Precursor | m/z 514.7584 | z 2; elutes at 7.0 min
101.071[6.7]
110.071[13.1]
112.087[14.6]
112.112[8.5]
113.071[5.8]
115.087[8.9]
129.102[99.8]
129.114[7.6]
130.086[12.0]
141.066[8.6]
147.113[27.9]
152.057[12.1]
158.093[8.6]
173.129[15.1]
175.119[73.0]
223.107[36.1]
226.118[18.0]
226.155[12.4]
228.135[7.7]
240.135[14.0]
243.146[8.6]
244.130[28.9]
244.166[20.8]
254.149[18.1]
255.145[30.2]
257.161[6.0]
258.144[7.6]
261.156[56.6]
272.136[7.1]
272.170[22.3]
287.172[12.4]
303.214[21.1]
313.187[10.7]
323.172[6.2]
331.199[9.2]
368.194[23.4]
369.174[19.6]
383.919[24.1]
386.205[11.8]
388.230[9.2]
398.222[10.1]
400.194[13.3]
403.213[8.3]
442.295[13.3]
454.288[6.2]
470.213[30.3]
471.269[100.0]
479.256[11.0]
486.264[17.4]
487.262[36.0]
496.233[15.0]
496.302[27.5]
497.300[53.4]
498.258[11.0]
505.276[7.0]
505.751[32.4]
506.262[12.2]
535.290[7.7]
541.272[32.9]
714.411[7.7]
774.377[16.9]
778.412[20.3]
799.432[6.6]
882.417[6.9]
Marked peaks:
  147.113 y1
  535.290 y4
  778.412 y6
  882.417 b7
  129.102 y1-H2O
  130.086 y1-NH3
  258.144 y2-H2O
  223.107 a2
  505.751 precursor-H2O²⁺
Possible identities:
* SYDKKMEK (probable, 90%)
Mods: none | Molecular formula: C44H73N11O15S | Calculated monoisotopic mass: 1027.5008 Da | Precursor mass error: +1.4 ppm | Cleavages seen: 3 of 7 | Taxon: Akkermansia muciniphila | Neutral mass: 1027.502 Da

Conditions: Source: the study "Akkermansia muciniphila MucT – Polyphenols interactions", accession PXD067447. The sample analysed here came from Akkermansia muciniphila ATCC BAA-835. The sample: strain: MucT (ATCC BAA-835); material: cells; medium: basal medium; treatment: vehicle control; time: 21 h. Cleaved with trypsin. Mass spectrometer: Orbitrap Exploris 480. Fragmentation method: HCD.